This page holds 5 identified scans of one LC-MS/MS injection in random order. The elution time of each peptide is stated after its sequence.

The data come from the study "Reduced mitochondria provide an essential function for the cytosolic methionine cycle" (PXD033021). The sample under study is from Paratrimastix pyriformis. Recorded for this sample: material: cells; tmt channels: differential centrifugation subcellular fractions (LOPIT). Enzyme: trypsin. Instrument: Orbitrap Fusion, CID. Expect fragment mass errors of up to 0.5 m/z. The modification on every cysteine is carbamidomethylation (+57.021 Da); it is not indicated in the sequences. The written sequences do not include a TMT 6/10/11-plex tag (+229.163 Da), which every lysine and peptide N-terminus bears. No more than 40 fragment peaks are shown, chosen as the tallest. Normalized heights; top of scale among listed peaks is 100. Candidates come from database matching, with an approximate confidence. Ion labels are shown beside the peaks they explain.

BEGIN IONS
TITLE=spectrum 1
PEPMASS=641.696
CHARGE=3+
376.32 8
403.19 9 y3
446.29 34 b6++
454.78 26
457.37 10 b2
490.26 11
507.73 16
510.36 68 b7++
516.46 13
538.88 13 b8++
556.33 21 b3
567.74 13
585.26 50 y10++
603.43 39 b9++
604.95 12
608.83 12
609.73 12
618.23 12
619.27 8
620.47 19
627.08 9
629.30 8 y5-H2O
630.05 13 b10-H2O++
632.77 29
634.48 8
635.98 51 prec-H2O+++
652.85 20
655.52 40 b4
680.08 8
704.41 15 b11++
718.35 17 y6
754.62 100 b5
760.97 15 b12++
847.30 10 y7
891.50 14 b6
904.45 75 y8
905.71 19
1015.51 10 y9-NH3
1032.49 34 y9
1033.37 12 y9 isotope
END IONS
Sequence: NIVVVHQGEAMIVER [near certain, 99%]
Recorded at 86.0 min

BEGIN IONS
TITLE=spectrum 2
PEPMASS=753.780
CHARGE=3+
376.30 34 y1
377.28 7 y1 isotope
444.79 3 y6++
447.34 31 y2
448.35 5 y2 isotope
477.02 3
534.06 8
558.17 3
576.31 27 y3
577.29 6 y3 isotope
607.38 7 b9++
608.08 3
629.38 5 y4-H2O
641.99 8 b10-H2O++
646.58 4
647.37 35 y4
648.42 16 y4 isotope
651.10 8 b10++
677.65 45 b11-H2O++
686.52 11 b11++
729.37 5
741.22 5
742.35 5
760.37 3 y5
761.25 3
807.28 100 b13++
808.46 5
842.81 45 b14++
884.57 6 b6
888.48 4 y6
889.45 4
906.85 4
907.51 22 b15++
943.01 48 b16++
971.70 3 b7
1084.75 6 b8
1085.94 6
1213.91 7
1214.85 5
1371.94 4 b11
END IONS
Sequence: LILDSLSIESAQIAEAK [near certain, 99%]
Recorded at 152.3 min

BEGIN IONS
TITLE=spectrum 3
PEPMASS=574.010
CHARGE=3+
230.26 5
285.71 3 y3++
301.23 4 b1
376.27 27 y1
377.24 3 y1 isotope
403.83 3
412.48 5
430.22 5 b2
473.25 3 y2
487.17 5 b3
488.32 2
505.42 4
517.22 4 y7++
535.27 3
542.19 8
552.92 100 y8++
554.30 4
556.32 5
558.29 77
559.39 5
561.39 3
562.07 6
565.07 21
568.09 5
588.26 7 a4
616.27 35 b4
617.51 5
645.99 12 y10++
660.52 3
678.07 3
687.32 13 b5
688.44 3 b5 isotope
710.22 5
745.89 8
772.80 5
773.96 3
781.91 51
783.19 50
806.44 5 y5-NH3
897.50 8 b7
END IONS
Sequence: AEGEAPIPRPPK [near certain, 99%]
Recorded at 67.8 min

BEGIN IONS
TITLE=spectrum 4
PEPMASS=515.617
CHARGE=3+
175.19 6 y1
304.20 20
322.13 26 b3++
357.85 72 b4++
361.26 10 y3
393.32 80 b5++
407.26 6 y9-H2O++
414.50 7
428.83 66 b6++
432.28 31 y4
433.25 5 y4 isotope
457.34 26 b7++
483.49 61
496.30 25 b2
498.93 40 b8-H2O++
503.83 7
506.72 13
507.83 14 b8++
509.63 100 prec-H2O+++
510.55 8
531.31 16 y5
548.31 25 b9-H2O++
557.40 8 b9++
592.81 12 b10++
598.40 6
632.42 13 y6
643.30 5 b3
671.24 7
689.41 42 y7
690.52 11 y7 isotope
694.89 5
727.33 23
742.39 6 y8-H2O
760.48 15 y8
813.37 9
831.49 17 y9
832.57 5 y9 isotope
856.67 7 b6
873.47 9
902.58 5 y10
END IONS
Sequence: EHFAAAGTVASVR [near certain, 99%]
Recorded at 58.0 min

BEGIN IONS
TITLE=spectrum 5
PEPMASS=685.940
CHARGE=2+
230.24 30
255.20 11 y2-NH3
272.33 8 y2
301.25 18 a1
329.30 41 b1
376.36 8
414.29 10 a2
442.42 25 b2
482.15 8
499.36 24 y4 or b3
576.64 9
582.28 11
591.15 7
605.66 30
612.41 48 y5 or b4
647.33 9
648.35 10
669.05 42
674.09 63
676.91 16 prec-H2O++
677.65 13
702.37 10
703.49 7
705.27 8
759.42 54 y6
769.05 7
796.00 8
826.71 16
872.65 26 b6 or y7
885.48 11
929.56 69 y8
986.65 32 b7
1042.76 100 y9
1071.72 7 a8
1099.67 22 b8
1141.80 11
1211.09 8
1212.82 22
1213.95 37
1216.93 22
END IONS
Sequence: VLGLFINLPR [near certain, 99%]
Recorded at 149.0 min